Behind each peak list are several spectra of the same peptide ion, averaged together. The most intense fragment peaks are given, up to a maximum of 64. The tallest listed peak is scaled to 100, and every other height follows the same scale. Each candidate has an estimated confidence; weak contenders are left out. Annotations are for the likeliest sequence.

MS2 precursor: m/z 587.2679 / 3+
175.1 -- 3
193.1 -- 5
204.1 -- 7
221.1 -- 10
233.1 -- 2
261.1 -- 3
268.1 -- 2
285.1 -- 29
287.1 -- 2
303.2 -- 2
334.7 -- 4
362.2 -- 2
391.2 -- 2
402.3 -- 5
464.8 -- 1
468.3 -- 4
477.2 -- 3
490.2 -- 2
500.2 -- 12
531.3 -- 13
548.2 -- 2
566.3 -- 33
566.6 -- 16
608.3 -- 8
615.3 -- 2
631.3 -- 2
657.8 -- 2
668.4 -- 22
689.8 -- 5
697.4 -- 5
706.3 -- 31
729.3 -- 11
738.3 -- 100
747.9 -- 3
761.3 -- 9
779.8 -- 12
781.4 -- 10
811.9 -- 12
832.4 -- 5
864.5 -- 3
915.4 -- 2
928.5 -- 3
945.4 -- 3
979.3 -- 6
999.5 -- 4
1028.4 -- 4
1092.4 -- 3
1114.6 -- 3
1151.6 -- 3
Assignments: y1 175.1 | y2 303.2 | y3 402.3 | y4 531.3 | y5 668.4 | y5^2 334.7 | y6 781.4 | y6^2 391.2 | y7 928.5 | y8 999.5 | y8^2 500.2 | y9 1114.6 | y10^2 608.3 | y11^2 689.8 | y12^2 738.3 | y13^2 811.9 | b2 285.1 | b6 761.3 | b7 832.4 | b8 979.3 | b9 1092.4 | b10^2 615.3 | b12^2 or y12-H2O^2 729.3
Putative peptide: HM(+15.99)PYTDAM(+15.99)IHEVQR (99%)
PTMs: oxidation on M2 and oxidation on M8
Matched intensity: 62%
Protein: Cytochrome P450 2C7 (Cyp2c7, P05179)
Protein positions: 344-357
Taxon: Rattus norvegicus
Order not shown by the fragments: none

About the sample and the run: The sample is from Rattus norvegicus. Peptides were fragmented with CID. Fragment tolerance: 0.5 m/z.